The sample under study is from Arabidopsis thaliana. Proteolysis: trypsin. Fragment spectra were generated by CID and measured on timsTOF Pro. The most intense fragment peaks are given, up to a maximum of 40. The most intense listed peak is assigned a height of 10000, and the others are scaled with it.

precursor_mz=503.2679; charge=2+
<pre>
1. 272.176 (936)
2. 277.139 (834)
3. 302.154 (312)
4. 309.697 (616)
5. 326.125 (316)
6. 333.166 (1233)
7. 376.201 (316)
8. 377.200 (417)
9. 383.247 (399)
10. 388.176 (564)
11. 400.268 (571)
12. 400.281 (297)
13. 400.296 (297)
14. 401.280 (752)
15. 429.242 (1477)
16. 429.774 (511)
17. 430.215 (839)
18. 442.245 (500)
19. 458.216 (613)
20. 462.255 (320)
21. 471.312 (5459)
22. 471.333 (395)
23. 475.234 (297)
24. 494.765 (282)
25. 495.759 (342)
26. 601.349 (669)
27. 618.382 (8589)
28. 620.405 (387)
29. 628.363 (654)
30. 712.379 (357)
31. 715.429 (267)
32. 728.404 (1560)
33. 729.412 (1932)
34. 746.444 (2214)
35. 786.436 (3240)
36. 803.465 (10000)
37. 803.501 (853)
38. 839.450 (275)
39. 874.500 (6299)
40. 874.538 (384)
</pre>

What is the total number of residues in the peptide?
9 residues in total.

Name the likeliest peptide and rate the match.
1. MAGQFAKPR, 99%

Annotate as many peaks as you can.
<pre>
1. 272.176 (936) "y2"
2. 277.139 (834) "none"
3. 302.154 (312) "none"
4. 309.697 (616) "y5++"
5. 326.125 (316) "none"
6. 333.166 (1233) "none"
7. 376.201 (316) "none"
8. 377.200 (417) "none"
9. 383.247 (399) "y3-NH3"
10. 388.176 (564) "none"
11. 400.268 (571) "none"
12. 400.281 (297) "none"
13. 400.296 (297) "none"
14. 401.280 (752) "none"
15. 429.242 (1477) "y8-NH3++"
16. 429.774 (511) "none"
17. 430.215 (839) "none"
18. 442.245 (500) "none"
19. 458.216 (613) "none"
20. 462.255 (320) "none"
21. 471.312 (5459) "y4"
22. 471.333 (395) "none"
23. 475.234 (297) "none"
24. 494.765 (282) "precursor-NH3++"
25. 495.759 (342) "none"
26. 601.349 (669) "y5-NH3"
27. 618.382 (8589) "y5"
28. 620.405 (387) "none"
29. 628.363 (654) "none"
30. 712.379 (357) "none"
31. 715.429 (267) "none"
32. 728.404 (1560) "none"
33. 729.412 (1932) "y6-NH3"
34. 746.444 (2214) "y6"
35. 786.436 (3240) "y7-NH3"
36. 803.465 (10000) "y7"
37. 803.501 (853) "none"
38. 839.450 (275) "none"
39. 874.500 (6299) "y8"
40. 874.538 (384) "none"
</pre>

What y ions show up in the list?
y2, y4, y5, y6, y7 and y8.

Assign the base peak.
Identity of m/z 803.465: y7 - the last 7 residues (GQFAKPR), charge 1+.

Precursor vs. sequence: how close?
Calculated m/z 503.2686 implies an error of -1.3 ppm.

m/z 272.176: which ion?
m/z: 272.176 | Ion: y2 | Description: the last 2 residues (PR), charge 1+